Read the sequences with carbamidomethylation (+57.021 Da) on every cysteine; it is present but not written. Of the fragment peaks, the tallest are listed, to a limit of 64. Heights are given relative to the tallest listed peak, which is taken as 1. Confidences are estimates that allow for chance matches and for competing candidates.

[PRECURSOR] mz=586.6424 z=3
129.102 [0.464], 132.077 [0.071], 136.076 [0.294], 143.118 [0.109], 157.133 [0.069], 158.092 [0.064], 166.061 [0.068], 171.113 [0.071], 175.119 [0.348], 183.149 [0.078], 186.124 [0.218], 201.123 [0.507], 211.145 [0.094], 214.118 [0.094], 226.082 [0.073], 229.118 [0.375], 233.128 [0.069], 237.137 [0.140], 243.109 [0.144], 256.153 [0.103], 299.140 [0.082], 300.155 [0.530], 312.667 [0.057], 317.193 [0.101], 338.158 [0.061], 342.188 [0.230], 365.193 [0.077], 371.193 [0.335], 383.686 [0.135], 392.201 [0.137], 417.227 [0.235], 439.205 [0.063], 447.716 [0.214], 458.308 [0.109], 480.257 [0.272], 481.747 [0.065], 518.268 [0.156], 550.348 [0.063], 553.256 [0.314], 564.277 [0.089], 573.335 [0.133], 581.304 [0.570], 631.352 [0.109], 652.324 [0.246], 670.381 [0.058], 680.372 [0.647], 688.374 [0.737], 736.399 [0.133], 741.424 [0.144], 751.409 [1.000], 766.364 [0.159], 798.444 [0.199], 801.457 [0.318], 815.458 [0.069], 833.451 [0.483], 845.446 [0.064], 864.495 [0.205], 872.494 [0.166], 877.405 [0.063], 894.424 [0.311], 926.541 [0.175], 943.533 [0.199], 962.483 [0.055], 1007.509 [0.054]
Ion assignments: 136.076 [imm. Y], 143.118 [internal AV-28], 158.092 [y1-17], 171.113 [internal AV], 175.119 [y1], 186.124 [internal VN-28], 201.123 [internal VT], 214.118 [internal VN], 237.137 [b2], 243.109 [internal NQ], 317.193 [y3], 365.193 [b3], 383.686 [b7(2+)], 439.205 [b8-17(2+)], 447.716 [b8(2+)], 480.257 [y4], 553.256 [b5], 564.277 [y5-17], 581.304 [y5], 652.324 [b6], 680.372 [y6], 751.409 [y7], 766.364 [b7], 864.495 [y8], 877.405 [b8-17], 894.424 [b8], 1007.509 [b9]
Possible sequences:
#1 VHQGMVNQLAVTYAAR (very high)
Calculated monoisotopic mass: 1756.9043 Da
Share of listed intensity explained: 50%
Bonds covered: 12 of 15
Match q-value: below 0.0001
From protein: Lipoprotein (MXAN_6381, Q1CYL8)
Precursor neutral mass: 1756.905 Da
Order not shown by the fragments: V1-H2, G4-M5
Apparently also in the isolation window: DIAAIGITNQR, 2+, precursor 586.33. Ions: 229.118 [b2], 300.155 [b3], 371.193 [b4], 518.268 [y4], 631.352 [y5], 688.374 [y6], 801.457 [y7], 872.494 [y8], 943.533 [y9]

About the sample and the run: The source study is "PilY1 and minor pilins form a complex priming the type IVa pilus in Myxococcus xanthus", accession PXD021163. Taxon: Myxococcus xanthus DK 1622. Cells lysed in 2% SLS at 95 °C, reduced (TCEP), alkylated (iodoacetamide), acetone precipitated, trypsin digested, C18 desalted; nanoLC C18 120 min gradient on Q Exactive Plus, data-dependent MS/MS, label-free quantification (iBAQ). The sample: strain: DK1622 derivative. The protease used was trypsin.